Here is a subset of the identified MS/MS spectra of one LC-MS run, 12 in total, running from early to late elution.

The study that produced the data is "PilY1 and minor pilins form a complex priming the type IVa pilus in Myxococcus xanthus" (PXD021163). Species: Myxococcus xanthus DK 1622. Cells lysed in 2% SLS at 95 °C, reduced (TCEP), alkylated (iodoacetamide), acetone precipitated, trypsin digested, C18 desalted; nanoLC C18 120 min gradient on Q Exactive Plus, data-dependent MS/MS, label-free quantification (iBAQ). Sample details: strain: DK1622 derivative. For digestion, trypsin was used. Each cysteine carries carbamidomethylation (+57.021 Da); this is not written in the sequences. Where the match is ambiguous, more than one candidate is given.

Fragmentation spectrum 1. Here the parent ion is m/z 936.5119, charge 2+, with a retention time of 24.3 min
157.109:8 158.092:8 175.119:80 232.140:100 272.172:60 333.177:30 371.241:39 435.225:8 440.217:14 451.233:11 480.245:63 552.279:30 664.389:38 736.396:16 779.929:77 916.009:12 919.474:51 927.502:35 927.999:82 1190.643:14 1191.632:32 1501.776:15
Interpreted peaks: 175.119: y(1) +R, 371.241: y(3) +PV, 779.929: y(14)^2+, 451.233: b(4), 552.279: b(5) +T, 736.396: b(7) +LA, 1191.632: b(11), 1501.776: b(14) +PGR, 157.109: y(1)-H2O, 158.092: y(1)-NH3, 664.389: y(6)-NH3, 1190.643: y(11)-NH3, 927.502: prec-H2O^2+, 927.999: prec-NH3^2+
Suggested sequence: ALEHTLAQAQQPGRPVR (highly likely)

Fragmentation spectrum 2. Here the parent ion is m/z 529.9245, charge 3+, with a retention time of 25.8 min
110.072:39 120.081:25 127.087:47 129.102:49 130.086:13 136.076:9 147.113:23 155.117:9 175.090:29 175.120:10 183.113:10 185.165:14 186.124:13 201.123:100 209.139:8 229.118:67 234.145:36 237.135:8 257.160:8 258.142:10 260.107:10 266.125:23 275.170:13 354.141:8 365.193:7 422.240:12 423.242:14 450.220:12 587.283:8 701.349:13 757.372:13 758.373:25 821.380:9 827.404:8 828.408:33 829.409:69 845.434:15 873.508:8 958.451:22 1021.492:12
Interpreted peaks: 147.113: y(1) +K, 234.145: y(2) +S, 175.090: y(3)^2+ +D, 450.220: y(4) +T, 587.283: y(5) +H, 821.380: y(7) +FS, 1021.492: y(9) +TV, 260.107: b(3) +AMG, 129.102: y(1)-H2O, 130.086: y(1)-NH3, 266.125: int(GAH), 354.141: int(HTD), 365.193: int(GAHV), 110.072: imm H, 120.081: imm F
Suggested sequence: AMGAHVTVFSHTDSK (almost certain)

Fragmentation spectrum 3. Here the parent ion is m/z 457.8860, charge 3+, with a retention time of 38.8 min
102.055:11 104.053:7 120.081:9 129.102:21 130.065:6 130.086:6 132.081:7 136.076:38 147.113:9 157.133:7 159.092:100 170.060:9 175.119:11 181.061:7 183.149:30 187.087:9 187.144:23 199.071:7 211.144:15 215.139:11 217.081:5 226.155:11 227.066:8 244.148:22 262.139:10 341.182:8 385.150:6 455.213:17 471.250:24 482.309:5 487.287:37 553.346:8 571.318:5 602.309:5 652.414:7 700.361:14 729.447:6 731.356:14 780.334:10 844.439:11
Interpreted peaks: 147.113: y(1) +K, 262.139: y(2) +D, 487.287: y(4) +PK, 244.148: y(4)^2+, 602.309: y(5) +D, 731.356: y(6) +E, 844.439: y(7) +L, 471.250: y(8)^2+ +P, 129.102: y(1)-H2O, 130.086: y(1)-NH3, 227.066: b(2)-H2O, 102.055: a(1), 217.081: a(2), 183.149: int(PL-CO), 211.144: int(PL), 226.155: int(PK), 341.182: int(DPK), 455.213: int(PLED), 159.092: imm W
Suggested sequence: EDWPLEDPKDK (almost certain)

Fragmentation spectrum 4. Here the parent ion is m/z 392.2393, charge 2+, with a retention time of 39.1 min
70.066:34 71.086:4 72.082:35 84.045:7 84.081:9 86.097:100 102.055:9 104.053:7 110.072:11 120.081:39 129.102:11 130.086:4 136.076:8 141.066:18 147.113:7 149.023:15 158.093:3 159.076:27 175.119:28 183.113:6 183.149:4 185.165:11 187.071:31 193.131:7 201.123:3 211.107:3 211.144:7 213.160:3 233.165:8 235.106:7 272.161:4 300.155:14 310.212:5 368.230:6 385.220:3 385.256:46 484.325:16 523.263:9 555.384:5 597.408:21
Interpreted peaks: 175.119: y(1) +R, 385.256: y(3) +PL, 484.325: y(4) +V, 597.408: y(5) +L, 187.071: b(2) +GE, 300.155: b(3) +L, 158.093: y(1)-NH3, 368.230: y(3)-NH3, 159.076: a(2), 272.161: a(3), 183.149: int(PL-CO), 185.165: int(LV-CO), 211.144: int(PL), 213.160: int(LV), 310.212: int(LVP), 70.066: imm P, 72.082: imm V, 84.045: imm E-H2O, 86.097: imm L/I, 102.055: imm E
Suggested sequence: GELVPLR (almost certain)

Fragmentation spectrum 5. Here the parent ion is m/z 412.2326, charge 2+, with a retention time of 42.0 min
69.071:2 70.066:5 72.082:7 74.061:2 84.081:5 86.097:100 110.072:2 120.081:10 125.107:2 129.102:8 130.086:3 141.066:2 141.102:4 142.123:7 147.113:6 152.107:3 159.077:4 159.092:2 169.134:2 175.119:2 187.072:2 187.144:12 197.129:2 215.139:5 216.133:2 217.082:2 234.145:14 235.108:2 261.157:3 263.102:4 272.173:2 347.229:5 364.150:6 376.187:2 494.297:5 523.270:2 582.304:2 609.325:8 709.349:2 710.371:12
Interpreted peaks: 147.113: y(1) +K, 234.145: y(2) +S, 347.229: y(3) +L, 494.297: y(4) +F, 609.325: y(5) +D, 710.371: y(6) +T, 215.139: b(2) +LT, 129.102: y(1)-H2O, 130.086: y(1)-NH3, 216.133: y(2)-H2O, 197.129: b(2)-H2O, 187.144: a(2), 217.082: int(TD), 235.108: int(DF-CO), 261.157: int(FL), 263.102: int(DF), 364.150: int(TDF), 376.187: int(DFL), 74.061: imm T, 84.081: imm K-NH3, 86.097: imm L/I, 120.081: imm F
Suggested sequence: LTDFLSK (almost certain)

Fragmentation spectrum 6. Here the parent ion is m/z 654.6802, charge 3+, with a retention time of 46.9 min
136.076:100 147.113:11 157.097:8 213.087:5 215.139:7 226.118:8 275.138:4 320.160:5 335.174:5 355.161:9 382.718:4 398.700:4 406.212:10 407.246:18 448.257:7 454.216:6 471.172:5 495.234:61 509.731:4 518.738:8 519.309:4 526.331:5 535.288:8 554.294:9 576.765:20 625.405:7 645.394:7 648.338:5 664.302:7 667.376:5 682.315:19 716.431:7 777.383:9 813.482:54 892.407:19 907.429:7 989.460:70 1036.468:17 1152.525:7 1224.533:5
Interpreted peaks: 147.113: y(1) +K, 448.257: y(4) +PGF, 535.288: y(5) +S, 382.718: y(7)^2+ +TK, 1224.533: y(11), 526.331: b(6), 625.405: b(7) +V
Suggested sequence: KAGLGVVLDDDDTKSPGFK (highly likely)
Probably co-isolated: LSAHDGTPQEIPAGSQLIK (3+), giving 645.394: y(6), 682.315: b(7), 716.431: y(7), 813.482: y(8), 907.429: b(9), 1036.468: b(10)

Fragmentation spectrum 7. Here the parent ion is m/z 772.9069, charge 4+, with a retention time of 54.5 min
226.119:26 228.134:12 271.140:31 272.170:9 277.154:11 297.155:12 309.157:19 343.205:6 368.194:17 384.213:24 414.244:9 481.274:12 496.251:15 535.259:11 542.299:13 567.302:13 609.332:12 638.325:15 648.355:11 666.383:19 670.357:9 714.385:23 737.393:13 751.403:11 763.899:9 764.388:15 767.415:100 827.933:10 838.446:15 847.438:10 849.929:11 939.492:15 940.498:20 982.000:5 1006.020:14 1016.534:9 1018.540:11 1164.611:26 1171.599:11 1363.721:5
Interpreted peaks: 272.170: y(2) +PR, 343.205: y(3) +A, 414.244: y(4) +A, 542.299: y(5) +Q, 670.357: y(6) +Q, 767.415: y(7) +P, 384.213: y(7)^2+, 838.446: y(8) +A, 939.492: y(9) +T, 1164.611: y(12) +PGA, 1363.721: y(14) +AQ, 849.929: y(17)^2+ +PHT, 1006.020: y(21)^2+, 737.393: y(23)^3+ +QA, 271.140: b(3) +AAQ, 368.194: b(4) +P, 496.251: b(6) +GA, 638.325: b(8) +AA, 751.403: b(9) +I, 226.119: int(QP), 297.155: int(AQP), 481.274: int(PGAAAI), 535.259: int(PHTAQ)
Suggested sequence: AAQPGAAAIQQAGAALPHTAQPGATAPQQAAPR (almost certain)

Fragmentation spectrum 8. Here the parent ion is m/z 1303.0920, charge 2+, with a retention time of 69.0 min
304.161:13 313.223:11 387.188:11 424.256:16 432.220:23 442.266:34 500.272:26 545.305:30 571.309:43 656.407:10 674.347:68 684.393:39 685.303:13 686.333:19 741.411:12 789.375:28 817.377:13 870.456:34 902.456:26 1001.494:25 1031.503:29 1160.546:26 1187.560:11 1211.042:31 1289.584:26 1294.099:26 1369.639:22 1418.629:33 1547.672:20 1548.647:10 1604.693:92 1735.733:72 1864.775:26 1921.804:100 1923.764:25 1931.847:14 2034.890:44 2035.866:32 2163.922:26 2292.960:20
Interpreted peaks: 304.161: y(2) +ER, 432.220: y(3) +Q, 545.305: y(4) +L, 674.347: y(5) +E, 789.375: y(6) +D, 902.456: y(7) +L, 1031.503: y(8) +E, 1160.546: y(9) +E, 1289.584: y(10) +E, 1418.629: y(11) +E, 1547.672: y(12) +E, 1604.693: y(13) +G, 1735.733: y(14) +M, 1864.775: y(15) +E, 1921.804: y(16) +G, 2034.890: y(17) +L, 2163.922: y(18) +E, 2292.960: y(19) +E, 1211.042: y(20)^2+ +K, 313.223: b(3) +AIK, 442.266: b(4) +E, 571.309: b(5) +E, 684.393: b(6) +L, 741.411: b(7) +G, 870.456: b(8) +E, 1001.494: b(9) +M, 1187.560: b(11) +GE, 1931.847: b(17), 424.256: b(4)-H2O, 1294.099: prec-H2O^2+, 387.188: int(KEE), 500.272: int(IKEE)
Suggested sequence: AIKEELGEMGEEEEELDELQER (almost certain)

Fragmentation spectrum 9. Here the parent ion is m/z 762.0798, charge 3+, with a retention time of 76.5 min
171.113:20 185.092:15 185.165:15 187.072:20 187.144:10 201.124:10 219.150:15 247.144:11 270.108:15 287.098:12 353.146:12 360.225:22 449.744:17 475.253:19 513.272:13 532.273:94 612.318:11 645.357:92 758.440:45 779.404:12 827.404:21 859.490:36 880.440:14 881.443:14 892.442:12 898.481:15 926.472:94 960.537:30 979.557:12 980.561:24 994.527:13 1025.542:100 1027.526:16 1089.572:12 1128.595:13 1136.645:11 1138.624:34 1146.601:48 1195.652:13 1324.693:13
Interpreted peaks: 532.273: y(5), 645.357: y(6) +I, 758.440: y(7) +L, 859.490: y(8) +T, 960.537: y(9) +T, 1089.572: y(10) +E, 1146.601: y(11) +G, 247.144: b(2) +FV, 360.225: b(3) +I, 475.253: b(4) +D, 612.318: b(5) +H, 827.404: b(8) +GTG, 926.472: b(9) +V, 1025.542: b(10) +V, 513.272: b(10)^2+, 1138.624: b(11) +I, 1195.652: b(12) +G, 1324.693: b(13) +E, 1128.595: y(11)-H2O, 219.150: a(2), 898.481: a(9), 171.113: int(IG), 187.072: int(GE), 287.098: int(GDN)
Suggested sequence: FVIDHGTGVVIGETTLIGDNVK (almost certain)

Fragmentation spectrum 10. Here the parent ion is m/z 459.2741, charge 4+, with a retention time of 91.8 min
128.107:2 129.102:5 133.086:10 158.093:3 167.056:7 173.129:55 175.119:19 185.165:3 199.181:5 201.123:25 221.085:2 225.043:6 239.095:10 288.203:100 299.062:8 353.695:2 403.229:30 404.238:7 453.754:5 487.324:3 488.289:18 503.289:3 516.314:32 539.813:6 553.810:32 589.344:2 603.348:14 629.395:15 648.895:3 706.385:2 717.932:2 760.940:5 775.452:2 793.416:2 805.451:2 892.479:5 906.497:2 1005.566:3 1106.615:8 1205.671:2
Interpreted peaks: 175.119: y(1) +R, 288.203: y(2) +L, 403.229: y(3) +D, 516.314: y(4) +L, 629.395: y(5) +L, 648.895: y(11)^2+, 760.940: y(13)^2+ +SH, 201.123: b(2) +SI, 488.289: b(9)^2+, 1106.615: b(10) +M, 553.810: b(10)^2+, 603.348: b(11)^2+ +V, 158.093: y(1)-NH3, 173.129: a(2)
Suggested sequence: SILSHIRPAMVLLDLR (almost certain)

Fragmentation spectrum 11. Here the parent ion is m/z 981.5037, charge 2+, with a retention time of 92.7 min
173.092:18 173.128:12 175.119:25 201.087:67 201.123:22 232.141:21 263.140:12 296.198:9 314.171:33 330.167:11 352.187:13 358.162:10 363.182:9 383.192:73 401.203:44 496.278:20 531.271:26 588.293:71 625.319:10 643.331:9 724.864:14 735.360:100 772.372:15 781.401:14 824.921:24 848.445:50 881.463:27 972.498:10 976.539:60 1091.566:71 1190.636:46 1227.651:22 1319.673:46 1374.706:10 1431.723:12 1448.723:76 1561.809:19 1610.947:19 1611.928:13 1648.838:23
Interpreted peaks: 175.119: y(1) +R, 232.141: y(2) +G, 363.182: y(3) +M, 531.271: y(5) +PA, 588.293: y(6) +G, 735.360: y(7) +F, 848.445: y(8) +I, 976.539: y(9) +K, 1091.566: y(10) +D, 1190.636: y(11) +V, 1319.673: y(12) +E, 1448.723: y(13) +E, 724.864: y(13)^2+, 1561.809: y(14) +I, 781.401: y(14)^2+, 1648.838: y(15) +S, 824.921: y(15)^2+, 881.463: y(16)^2+ +L, 201.087: b(2) +AE, 314.171: b(3) +L, 401.203: b(4) +S, 643.331: b(6) +IE, 772.372: b(7) +E, 1227.651: b(11), 1374.706: b(12) +F, 383.192: b(4)-H2O, 496.278: b(5)-H2O, 625.319: b(6)-H2O, 173.092: a(2), 972.498: prec-H2O^2+, 173.128: int(LS-CO), 201.123: int(LS), 330.167: int(ELS), 358.162: int(EEV)
Suggested sequence: AELSIEEVDKIFGPAMGR (highly likely)

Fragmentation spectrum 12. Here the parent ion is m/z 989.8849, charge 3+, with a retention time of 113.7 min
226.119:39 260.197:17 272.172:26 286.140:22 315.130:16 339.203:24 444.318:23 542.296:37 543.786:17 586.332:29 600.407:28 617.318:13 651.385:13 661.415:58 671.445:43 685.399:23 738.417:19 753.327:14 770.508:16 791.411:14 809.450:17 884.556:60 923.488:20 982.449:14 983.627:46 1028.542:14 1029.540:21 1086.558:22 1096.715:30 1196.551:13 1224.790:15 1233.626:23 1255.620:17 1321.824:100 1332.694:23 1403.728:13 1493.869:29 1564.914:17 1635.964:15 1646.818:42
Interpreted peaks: 260.197: y(2) +LK, 444.318: y(4) +AI, 600.407: y(6) +GV, 671.445: y(7) +A, 770.508: y(8) +V, 884.556: y(9) +N, 983.627: y(10) +V, 1096.715: y(11) +L, 1321.824: y(14) +PGA, 661.415: y(14)^2+, 1493.869: y(16) +GD, 1564.914: y(17) +A, 542.296: b(5), 738.417: b(7) +PV, 809.450: b(8) +A, 923.488: b(9) +N, 1086.558: b(10) +Y, 543.786: b(10)^2+, 1233.626: b(11) +F, 617.318: b(11)^2+, 1332.694: b(12) +V, 1403.728: b(13) +A, 1646.818: b(16) +AGD, 226.119: b(2)-NH3, 315.130: int(AAGD), 339.203: int(PGAL)
Suggested sequence: NKADLPVANYFVAAGDPGALVNVAGVAILK (almost certain)